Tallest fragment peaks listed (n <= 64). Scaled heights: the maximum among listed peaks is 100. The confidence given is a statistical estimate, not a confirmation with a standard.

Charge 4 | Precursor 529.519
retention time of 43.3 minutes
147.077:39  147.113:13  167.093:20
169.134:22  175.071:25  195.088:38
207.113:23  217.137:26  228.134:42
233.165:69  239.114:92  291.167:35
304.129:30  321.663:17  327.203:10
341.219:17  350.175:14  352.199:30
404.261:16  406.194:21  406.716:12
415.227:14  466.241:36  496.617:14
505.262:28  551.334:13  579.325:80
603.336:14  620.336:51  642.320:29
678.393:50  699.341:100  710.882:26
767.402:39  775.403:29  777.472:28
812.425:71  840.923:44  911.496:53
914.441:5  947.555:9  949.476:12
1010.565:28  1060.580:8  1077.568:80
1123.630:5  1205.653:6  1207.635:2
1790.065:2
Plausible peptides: {"SSFIMESQKPNVFSETRK": "99%"}
Mods: none | Elemental formula: C92H147N25O30S | Calculated mass: 2114.0466 Da | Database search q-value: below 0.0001 | Source protein: Chromosome alignment-maintaining phosphoprotein 1 (Champ1, Q8K327) | Position in protein: 471-488 | Precursor neutral mass: 2114.047 Da
Ions assigned:
147.113,y1
404.261,y3
620.336,y5
767.402,y6
1077.568,y9
603.336,y10²⁺
710.882,y12²⁺
775.403,y13²⁺
840.923,y14²⁺
175.071,b2
304.129,b3-H2O
147.077,a2

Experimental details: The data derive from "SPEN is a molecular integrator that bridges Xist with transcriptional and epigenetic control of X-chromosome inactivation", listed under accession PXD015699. The sample material stems from Mus musculus. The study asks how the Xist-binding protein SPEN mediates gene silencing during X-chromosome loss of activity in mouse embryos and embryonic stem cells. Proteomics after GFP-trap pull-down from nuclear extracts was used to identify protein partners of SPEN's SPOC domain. Sample conditions: material: nuclear extract; extract: GFP-trap immunoprecipitate. The enzyme used for digestion was trypsin. Fragment spectra were generated by HCD and measured on Q Exactive HF-X.